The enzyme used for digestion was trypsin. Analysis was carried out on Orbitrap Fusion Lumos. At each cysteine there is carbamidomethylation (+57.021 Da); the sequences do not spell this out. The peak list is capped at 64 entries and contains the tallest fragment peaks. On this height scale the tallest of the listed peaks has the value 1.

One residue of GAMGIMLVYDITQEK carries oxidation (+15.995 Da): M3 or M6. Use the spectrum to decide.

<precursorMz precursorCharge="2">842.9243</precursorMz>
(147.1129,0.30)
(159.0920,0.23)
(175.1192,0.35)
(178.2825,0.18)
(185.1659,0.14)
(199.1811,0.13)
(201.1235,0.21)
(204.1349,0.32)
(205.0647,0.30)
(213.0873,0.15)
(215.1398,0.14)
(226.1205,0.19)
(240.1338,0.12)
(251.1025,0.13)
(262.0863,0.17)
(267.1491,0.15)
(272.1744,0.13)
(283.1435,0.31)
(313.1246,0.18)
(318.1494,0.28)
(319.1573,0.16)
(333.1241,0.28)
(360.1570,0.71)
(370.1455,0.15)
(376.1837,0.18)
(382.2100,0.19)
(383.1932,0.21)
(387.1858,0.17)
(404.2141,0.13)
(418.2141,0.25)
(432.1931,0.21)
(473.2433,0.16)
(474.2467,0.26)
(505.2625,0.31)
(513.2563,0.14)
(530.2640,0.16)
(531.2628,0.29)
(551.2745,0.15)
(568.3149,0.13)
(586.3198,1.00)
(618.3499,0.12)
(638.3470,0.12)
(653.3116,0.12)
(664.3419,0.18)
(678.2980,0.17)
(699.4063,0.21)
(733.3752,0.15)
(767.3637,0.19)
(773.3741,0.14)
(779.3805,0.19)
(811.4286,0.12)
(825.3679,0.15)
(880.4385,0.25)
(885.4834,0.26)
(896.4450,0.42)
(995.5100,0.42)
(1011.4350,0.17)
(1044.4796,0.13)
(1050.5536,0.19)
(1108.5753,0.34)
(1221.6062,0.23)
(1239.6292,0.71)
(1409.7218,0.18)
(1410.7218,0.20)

Ion evidence (b4+ at 333.1241, y10+ at 1239.6292 and y12+ at 1409.7218) fits M3, not M6. The site is M3: GAM[Oxidation]GIMLVYDITQEK.

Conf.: very strong
Peak identities:
  147.1129 y1+
  404.2141 y3+
  505.2625 y4+
  618.3499 y5+
  733.3752 y6+
  896.4450 y7+
  995.5100 y8+
  1108.5753 y9+
  1239.6292 y10+
  1409.7218 y12+
  333.1241 b4+
  387.1858 y3-NH3+
  1221.6062 y10-H2O+
  382.2100 b5-CH4SO+
  318.1494 int. M[Oxidation]GI
  1410.7218 y12+ M+1